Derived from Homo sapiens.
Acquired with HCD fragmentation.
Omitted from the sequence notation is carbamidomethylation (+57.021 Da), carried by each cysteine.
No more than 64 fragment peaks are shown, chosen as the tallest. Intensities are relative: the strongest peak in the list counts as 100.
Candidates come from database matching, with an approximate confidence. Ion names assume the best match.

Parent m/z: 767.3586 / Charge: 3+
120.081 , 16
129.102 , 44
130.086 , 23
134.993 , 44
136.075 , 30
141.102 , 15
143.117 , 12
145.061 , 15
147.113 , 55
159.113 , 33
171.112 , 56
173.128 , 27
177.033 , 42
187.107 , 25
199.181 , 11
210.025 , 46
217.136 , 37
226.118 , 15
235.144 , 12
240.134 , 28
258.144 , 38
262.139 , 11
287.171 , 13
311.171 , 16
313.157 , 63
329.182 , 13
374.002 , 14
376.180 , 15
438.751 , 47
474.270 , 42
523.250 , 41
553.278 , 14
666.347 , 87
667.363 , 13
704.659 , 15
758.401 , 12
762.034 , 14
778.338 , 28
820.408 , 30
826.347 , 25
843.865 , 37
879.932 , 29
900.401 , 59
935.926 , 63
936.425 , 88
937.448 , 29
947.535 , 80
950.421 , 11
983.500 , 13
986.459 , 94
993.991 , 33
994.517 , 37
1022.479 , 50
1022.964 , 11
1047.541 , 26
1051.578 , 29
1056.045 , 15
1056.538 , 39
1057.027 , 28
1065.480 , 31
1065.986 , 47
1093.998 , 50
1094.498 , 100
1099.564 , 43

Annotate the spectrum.
120.081 is imm F | 129.102 is y1-H2O | 130.086 is y1-NH3 | 143.117 is a2 | 147.113 is y1 | 171.112 is b2 | 240.134 is b3-H2O | 258.144 is b3 | 262.139 is y2 | 311.171 is b4-H2O | 329.182 is b4 | 376.180 is y3 | 523.250 is y4 | 778.338 is y13^2 | 826.347 is y7 | 843.865 is y14^2 | 900.401 is y15^2 | 935.926 is y16^2 | 936.425 is y16^2 isotope | 986.459 is y17^2 | 1065.480 is y19^2 | 1065.986 is y19^2 isotope | 1093.998 is y20^2 | 1094.498 is y20^2 isotope

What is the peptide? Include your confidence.
LGSATALMIRESEDSTDFNDK - 0.99

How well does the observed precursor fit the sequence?
The m/z calculates to 767.3619, so the error is -4.3 ppm.

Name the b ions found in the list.
b2, b3 and b4.